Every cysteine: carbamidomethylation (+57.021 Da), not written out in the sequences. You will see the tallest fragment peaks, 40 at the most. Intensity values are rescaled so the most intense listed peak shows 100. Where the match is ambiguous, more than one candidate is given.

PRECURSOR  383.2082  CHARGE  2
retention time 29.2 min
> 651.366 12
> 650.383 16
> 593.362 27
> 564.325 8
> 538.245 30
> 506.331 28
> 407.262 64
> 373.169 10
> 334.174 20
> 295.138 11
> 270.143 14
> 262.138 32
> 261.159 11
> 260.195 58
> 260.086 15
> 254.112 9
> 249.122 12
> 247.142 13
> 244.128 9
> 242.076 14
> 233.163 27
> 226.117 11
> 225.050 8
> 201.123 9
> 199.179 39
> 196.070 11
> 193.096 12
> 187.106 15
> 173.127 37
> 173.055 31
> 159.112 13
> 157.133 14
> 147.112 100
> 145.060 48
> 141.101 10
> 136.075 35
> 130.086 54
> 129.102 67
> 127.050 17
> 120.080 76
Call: DGSVFLK
Confidence: secure, 98%
Monoisotopic mass: 764.4069 Da
Mass error: -6.5 ppm
Share of listed intensity explained: 69%
Backbone bonds with an ion: 6 of 6
Residues the ladder does not order: none
Matched peaks: 120.08 imm F; 129.10 y(1)-H2O; 130.09 y(1)-NH3; 145.06 a(2); 147.11 y(1); 159.11 internal SV-CO; 173.06 b(2); 187.11 internal SV; 226.12 internal GSV-H2O; 233.16 internal FL-CO; 242.08 b(3)-H2O; 244.13 internal GSV; 247.14 internal VF; 260.09 b(3); 260.20 y(2); 261.16 internal FL; 334.17 internal SVF; 407.26 y(3); 506.33 y(4); 593.36 y(5); 650.38 y(6)

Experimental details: Source species: Homo sapiens. Cleavage enzyme: trypsin. Run on Orbitrap Exploris 480, fragmented with HCD.